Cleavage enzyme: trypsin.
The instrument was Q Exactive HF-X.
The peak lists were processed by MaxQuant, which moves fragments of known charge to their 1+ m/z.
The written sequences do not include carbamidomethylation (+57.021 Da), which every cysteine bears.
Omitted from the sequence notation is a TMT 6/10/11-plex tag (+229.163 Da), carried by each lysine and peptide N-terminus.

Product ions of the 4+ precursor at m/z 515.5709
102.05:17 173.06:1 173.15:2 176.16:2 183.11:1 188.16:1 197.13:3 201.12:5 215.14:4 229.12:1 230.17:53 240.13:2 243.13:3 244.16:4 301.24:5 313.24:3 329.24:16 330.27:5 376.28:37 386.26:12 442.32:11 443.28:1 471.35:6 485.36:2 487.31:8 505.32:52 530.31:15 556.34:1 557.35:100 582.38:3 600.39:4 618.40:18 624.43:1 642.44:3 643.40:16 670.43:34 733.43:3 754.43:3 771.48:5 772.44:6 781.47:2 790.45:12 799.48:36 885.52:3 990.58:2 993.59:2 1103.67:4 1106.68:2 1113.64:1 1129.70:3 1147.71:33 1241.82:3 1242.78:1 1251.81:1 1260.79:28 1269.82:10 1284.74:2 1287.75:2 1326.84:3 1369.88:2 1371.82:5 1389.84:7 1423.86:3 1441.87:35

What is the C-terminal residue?
Lysine, K.

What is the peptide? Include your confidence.
VLDLELKGDIEK - 0.99

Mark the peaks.
imm(E) (102.05), internal GD (173.06), internal LD-CO (201.12), internal LE-CO (215.14), internal LD (229.12), tag ion (230.17), internal LE (243.13), y2-H2O^2+ (244.16), a1 (301.24), b1 (329.24), y1 (376.28), b2 (442.32), internal LK (471.35), y2-H2O (487.31), y2 (505.32), internal KGD (530.31), b3 (557.35), y3-H2O (600.39), y3 (618.40), a4 (642.44), internal LKGD (643.40), b4 (670.43), y4 (733.43), a5 (771.48), y5-H2O (772.44), b5-H2O (781.47), y5 (790.45), b5 (799.48), y6-H2O (1129.70), y6 (1147.71), a7 (1241.82), y7-H2O (1242.78), b7-H2O (1251.81), y7 (1260.79), b7 (1269.82), b8 (1326.84), y8-H2O (1371.82), y8 (1389.84), b9-H2O (1423.86), b9 (1441.87)

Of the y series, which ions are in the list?
y1, y2, y3, y4, y5, y6, y7 and y8.

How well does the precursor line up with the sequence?
The mass error is 0.0 ppm, as the calculated m/z is 515.5709.